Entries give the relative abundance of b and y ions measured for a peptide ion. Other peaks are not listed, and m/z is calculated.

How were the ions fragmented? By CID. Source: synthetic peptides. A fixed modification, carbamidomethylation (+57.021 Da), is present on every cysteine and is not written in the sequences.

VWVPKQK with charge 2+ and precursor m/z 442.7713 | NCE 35
275.1714 2 y2
286.1550 86 b2
300.1974 2 y5^2
385.2234 22 b3
393.2371 17 y6^2
403.2664 2 y3
482.2762 6 b4
500.3191 97 y4
599.3875 100 y5
738.4297 3 b6
785.4669 6 y6

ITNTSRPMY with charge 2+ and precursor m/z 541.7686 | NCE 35
182.0812 7 y1
215.1390 31 b2
313.1216 2 y2
329.1819 5 b3
385.7114 4 b7^2
410.1744 44 y3
430.2296 17 b4
434.7027 11 y7^2
451.2317 24 b8^2
485.2266 10 y8^2
517.2617 4 b5
566.2755 20 y4
653.3076 51 y5
673.3628 55 b6
754.3552 27 y6
770.4155 1 b7
868.3982 100 y7
901.4560 17 b8
969.4459 14 y8

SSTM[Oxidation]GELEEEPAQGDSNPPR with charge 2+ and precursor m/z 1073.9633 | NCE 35
369.2245 12 y3
483.2674 2 y4
570.2994 6 y5
609.2184 2 b6
685.3264 3 y6
722.3026 5 b7
742.3478 24 y7
834.3790 2 y15^2
851.3452 5 b8
862.8897 1 y16^2
870.4064 11 y8
936.4074 4 y17^2
941.4435 7 y9
980.3877 11 b9
986.9313 3 y18^2
1030.4473 6 y19^2
1038.4963 100 y10
1109.4303 25 b10
1167.5389 31 y11
1206.4830 1 b11
1277.5201 4 b12
1296.5815 17 y12
1405.5787 9 b13
1425.6240 18 y13
1462.6002 3 b14
1538.7081 9 y14
1577.6272 5 b15
1664.6592 2 b16
1724.7722 4 y16
1778.7021 16 b17

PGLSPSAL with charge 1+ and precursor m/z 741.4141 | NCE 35
268.1656 4 b3
290.1711 3 y3
355.1976 24 b4
387.2238 100 y4
452.2504 10 b5
474.2558 28 y5
539.2824 10 b6
587.3399 2 y6
610.3195 50 b7
644.3614 2 y7

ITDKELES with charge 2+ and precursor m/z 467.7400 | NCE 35
215.1390 21 b2
235.0925 4 y2
330.1660 2 b3
350.6974 3 b6^2
411.1980 4 y7^2
415.2187 45 b7^2
458.2609 100 b4
587.3035 3 b5
605.3141 3 y5
700.3876 15 b6
720.3410 54 y6
821.3887 14 y7
829.4302 38 b7

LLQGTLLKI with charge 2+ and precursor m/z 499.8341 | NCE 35
227.1754 35 b2
260.1969 34 y2
355.2340 34 b3
373.2809 12 y3
386.7500 39 y7^2
412.2554 3 b4
434.2867 52 b8^2
443.2920 11 y8^2
486.3650 8 y4
513.3031 15 b5
587.4127 6 y5
626.3872 15 b6
644.4341 62 y6
739.4713 61 b7
772.4927 100 y7
867.5662 33 b8
885.5768 6 y8

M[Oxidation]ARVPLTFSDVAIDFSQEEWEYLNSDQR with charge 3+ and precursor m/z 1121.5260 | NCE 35
375.1809 1 b3
418.2045 6 y3
466.7548 1 b8^2
474.2493 6 b4
505.2365 18 y4
567.7842 4 b10^2
617.3184 6 b11^2
619.2794 58 y5
652.8370 15 b12^2
684.3862 7 b6
709.3790 10 b13^2
732.3635 52 y6
734.8206 7 y11^2
766.8925 4 b14^2
785.4338 6 b7
798.8499 1 y12^2
840.4267 12 b15^2
842.3659 3 y13^2
883.9427 3 b16^2
895.4268 90 y7
915.9001 3 y14^2
932.5023 7 b8
947.9720 4 b17^2
973.4136 6 y15^2
1012.4933 31 b18^2
1019.5342 6 b9
1024.4694 49 y8
1029.9556 7 y16^2
1065.4741 9 y17^2
1077.0146 48 b19^2
1134.5612 7 b10
1170.0543 33 b20^2
1172.5219 6 y19^2
1210.5487 40 y9
1233.6296 15 b11
1234.5756 100 b21^2
1304.6667 12 b12
1316.1072 16 b22^2
1339.5913 21 y10
1340.0959 24 y22^2
1396.6379 1 y23^2
1417.7509 21 b13
1429.6708 40 b24^2
1468.6339 15 y11
1473.1868 4 b25^2
1530.7002 9 b26^2
1532.7777 10 b14
1572.7490 1 y26^2
1594.7295 6 b27^2
1596.6925 4 y12
1679.8462 6 b15
1683.7245 6 y13
1766.8782 3 b16
1830.7930 3 y14
1945.8198 6 y15

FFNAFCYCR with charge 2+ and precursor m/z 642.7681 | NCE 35
295.1441 22 b2
335.1496 8 y2
403.1596 1 y5^2
409.1870 26 b3
438.6782 1 y6^2
480.2242 35 b4
495.6996 21 y7^2
498.2129 22 y3
569.2339 18 y8^2
627.2925 32 b5
658.2436 56 y4
787.3232 11 b6
805.3120 100 y5
876.3491 40 y6
950.3865 4 b7
990.3920 80 y7
1110.4172 6 b8
1137.4604 4 y8

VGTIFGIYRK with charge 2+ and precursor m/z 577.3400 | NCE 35
258.1448 10 b3
303.2139 4 y2
318.6950 2 y5^2
371.2289 4 b4
392.2292 12 y6^2
448.7713 19 y7^2
466.2773 21 y3
499.2951 26 y8^2
504.2873 5 b9^2
518.2973 9 b5
527.8058 38 y9^2
579.3613 2 y4
636.3828 83 y5
688.4028 2 b7
783.4512 100 y6
896.5353 10 y7
997.5829 3 y8
1007.5673 8 b9
1054.6044 3 y9